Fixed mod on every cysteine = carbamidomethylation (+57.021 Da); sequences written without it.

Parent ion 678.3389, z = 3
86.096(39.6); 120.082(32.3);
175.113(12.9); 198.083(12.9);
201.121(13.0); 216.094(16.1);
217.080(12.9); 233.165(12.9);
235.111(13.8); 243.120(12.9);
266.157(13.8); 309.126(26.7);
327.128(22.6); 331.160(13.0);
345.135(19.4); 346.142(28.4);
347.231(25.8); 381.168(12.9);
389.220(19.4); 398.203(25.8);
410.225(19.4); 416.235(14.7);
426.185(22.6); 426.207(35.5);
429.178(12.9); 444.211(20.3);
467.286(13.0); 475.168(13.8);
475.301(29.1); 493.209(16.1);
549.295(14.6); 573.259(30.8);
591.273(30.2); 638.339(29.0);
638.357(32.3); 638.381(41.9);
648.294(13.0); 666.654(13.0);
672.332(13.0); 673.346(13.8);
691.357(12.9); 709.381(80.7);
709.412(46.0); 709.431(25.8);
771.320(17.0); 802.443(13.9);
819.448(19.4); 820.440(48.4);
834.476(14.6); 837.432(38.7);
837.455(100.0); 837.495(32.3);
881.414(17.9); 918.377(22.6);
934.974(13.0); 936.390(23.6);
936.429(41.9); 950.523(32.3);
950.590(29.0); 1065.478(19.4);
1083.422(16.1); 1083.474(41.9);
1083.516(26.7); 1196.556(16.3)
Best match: ESQVFSEEFIQAYQSLK 99%
Formula: C92H137N21O31
Error: +7.8 ppm
Explained intensity: 42%
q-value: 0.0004
Protein: Glutamine synthetase (glnA, P94845)
Protein positions: 442-458
Observed mass: 2031.995 Da
Fragment annotation: 86.096 [L/I immonium] | 120.082 [F immonium] | 201.121 [internal-SL] | 217.080 [b2] | 327.128 [b3-H2O] | 345.135 [b3] | 347.231 [y3] | 410.225 [y7-H2O 2+] | 444.211 [b4] | 549.295 [y9 2+] | 573.259 [b5-H2O] | 591.273 [b5] | 638.357 [y5] | 672.332 [precursor-H2O 3+] | 709.381 [y6] | 819.448 [y7-H2O] | 837.455 [y7] | 918.377 [b8-H2O] | 936.390 [b8] | 950.523 [y8] | 1083.474 [b9] | 1196.556 [b10]

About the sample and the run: Sample conditions: organism: Helicobacter pylori. The peptides come from proteins digested with trypsin.